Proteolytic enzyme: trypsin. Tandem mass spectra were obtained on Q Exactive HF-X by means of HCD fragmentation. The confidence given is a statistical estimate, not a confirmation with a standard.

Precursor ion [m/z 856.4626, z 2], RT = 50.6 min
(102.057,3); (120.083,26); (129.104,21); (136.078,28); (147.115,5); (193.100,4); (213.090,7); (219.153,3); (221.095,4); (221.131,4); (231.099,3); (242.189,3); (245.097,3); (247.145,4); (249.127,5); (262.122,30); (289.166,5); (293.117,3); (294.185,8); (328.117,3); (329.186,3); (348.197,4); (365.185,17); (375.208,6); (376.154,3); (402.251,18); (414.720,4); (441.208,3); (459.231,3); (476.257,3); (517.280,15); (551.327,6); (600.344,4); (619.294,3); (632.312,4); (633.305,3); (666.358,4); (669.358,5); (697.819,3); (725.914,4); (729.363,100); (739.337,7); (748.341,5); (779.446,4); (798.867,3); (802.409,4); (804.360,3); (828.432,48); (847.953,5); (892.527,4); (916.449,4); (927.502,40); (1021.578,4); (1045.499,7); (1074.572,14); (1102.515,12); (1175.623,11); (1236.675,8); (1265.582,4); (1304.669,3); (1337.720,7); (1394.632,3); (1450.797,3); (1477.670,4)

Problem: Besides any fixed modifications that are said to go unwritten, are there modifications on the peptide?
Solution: Modifications to report: none.

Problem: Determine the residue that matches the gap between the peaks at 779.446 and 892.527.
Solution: It works out to 113.081, which fits leucine or isoleucine (L/I) (residue mass 113.084).

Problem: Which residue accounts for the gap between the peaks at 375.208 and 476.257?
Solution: Peak-to-peak difference 101.049; matches threonine (T), residue mass 101.048.

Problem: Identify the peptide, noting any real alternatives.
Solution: FNLTSQEILDKEFK
Assignment confidence: 99%

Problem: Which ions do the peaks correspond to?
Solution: 147.115 is y1; 294.185 is y2; 551.327 is y4; 666.358 is y5; 779.446 is y6; 892.527 is y7; 1021.578 is y8; 1236.675 is y10; 1337.720 is y11; 669.358 is y11²⁺; 1450.797 is y12; 262.122 is b2; 375.208 is b3; 476.257 is b4; 129.104 is y1-H2O; 245.097 is b2-NH3; 459.231 is b4-NH3; 916.449 is b8-NH3; 847.953 is precursor-NH3²⁺; 102.057 is Imm-E; 120.083 is Imm-F
Another precursor seems to contribute: GALKTESDNEGYETFVVPDDIGGR (3+, m/z 857.09): 289.166 is y3; 402.251 is y4; 517.280 is y5; 600.344 is b6; 632.312 is y6; 729.363 is y7; 802.409 is b8; 828.432 is y8; 927.502 is y9; 1045.499 is b10; 1074.572 is y10; 1102.515 is b11; 1175.623 is y11; 1265.582 is b12; 1304.669 is y12; 1394.632 is b13